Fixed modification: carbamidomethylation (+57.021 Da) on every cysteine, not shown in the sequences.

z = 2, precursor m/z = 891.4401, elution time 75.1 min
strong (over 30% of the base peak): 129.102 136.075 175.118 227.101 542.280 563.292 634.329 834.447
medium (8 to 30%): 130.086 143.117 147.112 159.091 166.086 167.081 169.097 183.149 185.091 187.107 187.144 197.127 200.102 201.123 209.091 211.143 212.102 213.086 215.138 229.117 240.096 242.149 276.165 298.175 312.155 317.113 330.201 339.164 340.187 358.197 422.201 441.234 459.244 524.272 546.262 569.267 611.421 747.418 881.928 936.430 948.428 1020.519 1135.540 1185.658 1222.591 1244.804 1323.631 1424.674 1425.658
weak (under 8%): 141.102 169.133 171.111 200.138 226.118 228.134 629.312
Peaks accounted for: y1 +R 175.118, y5 563.292, y6 +A 634.329, y7 +I 747.418, y8 +S 834.447, y9 +W 1020.519, y10 +D 1135.540, y11 +S 1222.591, y12 +T 1323.631, y13 +T 1424.674, b3 +(ac)-TTI 358.197, b4 +T 459.244, b8 948.428, y5-NH3 546.262, b2-H2O 227.101, b3-H2O 340.187, b4-H2O 441.234, b5-H2O 542.280, b6-H2O 629.312, a3 330.201, int AP-CO 141.102, int AP 169.097, int TI-CO 187.144, int TI-H2O 197.127, int SI 201.123, int TI 215.138, int APG 226.118, imm W 159.091
Leading candidate: (ac)-TTITTSDWSIAPGSFR (0.99)
Calculated mass: 1780.8632 Da | Error: +1.4 ppm | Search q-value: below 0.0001 | From protein: TLC domain-containing protein (PTTT1_LOCUS8536, A0A8J9X3U2) | Organism: Phaeodactylum tricornutum | Stretches of unproven order: T1-I3, P12-F15

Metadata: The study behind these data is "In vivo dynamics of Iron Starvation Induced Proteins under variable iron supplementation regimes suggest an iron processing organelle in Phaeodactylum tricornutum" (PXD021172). Sample origin: Phaeodactylum tricornutum. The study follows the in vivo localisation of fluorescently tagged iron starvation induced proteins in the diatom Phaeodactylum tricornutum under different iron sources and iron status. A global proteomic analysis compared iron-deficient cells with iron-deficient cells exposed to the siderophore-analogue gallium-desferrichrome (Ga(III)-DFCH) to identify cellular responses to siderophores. The sample: material: cells. The peptides result from digestion with trypsin. The peptides were measured on Q Exactive Plus.